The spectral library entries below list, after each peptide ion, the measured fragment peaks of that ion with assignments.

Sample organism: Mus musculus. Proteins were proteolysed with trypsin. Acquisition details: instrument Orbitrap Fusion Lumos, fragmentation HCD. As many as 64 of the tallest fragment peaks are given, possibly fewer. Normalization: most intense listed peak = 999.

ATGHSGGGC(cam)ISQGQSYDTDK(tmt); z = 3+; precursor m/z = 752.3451
136.076 210 imm. Y
167.092 47 internal GH-CO
169.061 90
178.199 106
178.205 180
181.061 53
186.087 108 internal QG
195.088 49 internal GH
198.087 62 internal SQ-H2O
199.071 65
216.098 247 internal SQ
223.108 170 internal SY-CO
230.170 348 cleaved tag
238.082 52
251.102 49 internal SY
255.109 82 internal SQG-H2O
256.093 65
273.119 179 internal SQG
297.119 67
314.146 57 internal QGQ
321.652 82
339.178 106 a4
367.173 155 b4
376.276 797 y1
379.156 56
384.151 86 b9-H2O++
393.153 83 b9++
435.698 57
454.204 136 b5
491.303 418 y2
493.215 70 b11++
568.247 102 b7
574.339 57 y3-H2O
585.752 51 b13++
592.351 943 y3
607.258 55 b8-H2O
625.269 156 b8
642.295 110
689.367 144 y4-H2O
694.291 235
707.378 999 y4
739.296 55
757.305 193 a9
767.291 83 b9-H2O
785.300 719 b9
807.374 105 y12-NH3++
866.409 50
870.386 117 a10
870.441 512 y5
880.373 69 b10-H2O
898.383 307 b10
939.463 83 y6-H2O
957.473 772 y6
967.405 206 b11-H2O
985.416 165 b11
1068.509 74 y7-NH3
1096.463 54
1113.475 90 b12
1114.477 99 b12 isotope
1125.535 71 y8-NH3
1142.552 258 y8
1170.499 74 b13
1171.498 98 b13 isotope
1358.648 49
Confidence: very strong

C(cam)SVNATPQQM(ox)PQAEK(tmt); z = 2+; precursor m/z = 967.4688
133.043 32 a1
141.102 28
157.061 39
178.203 299
186.087 34 internal NA
212.103 36
214.119 25 internal VN
220.075 47 a2
226.118 108 internal PQ
230.059 84 b2-H2O
230.170 72 cleaved tag
238.118 24
248.069 94 b2
269.124 32
276.101 31 internal QM(ox)
285.156 29 internal VNA
299.135 27
301.150 32 internal SVN
313.150 57
329.128 115 b3-H2O
339.167 32
347.138 52 b3
354.177 143 internal PQQ
356.192 31
366.177 24
372.187 30 internal SVNA
376.275 179 y1
384.187 39 internal NATP
401.237 43
420.188 28
437.214 66
438.199 30
455.225 31 internal TPQQ
461.181 36 b4
501.212 80 internal PQQM(ox)
505.318 109 y2
515.191 59 b5-NH3
532.218 57 b5
576.355 149 y3
610.828 27
651.339 72 y9++
704.416 46 y4
783.458 29 y5-H2O
799.450 52
801.466 999 y5
862.401 26
884.503 236 y6-CH4SO
948.502 78 y6
995.536 88
1012.561 118 y7-CH4SO
1059.532 31 y7-NH3
1076.562 44 y7
1123.596 35
1140.623 54 y8-CH4SO
1152.614 33
1180.490 33
1202.633 33
1219.660 33
1220.643 43
1237.673 654 y9-CH4SO
1301.672 205 y9
1338.719 87 y10-CH4SO
1402.718 28 y10
1409.755 32 y11-CH4SO
Confidence: very strong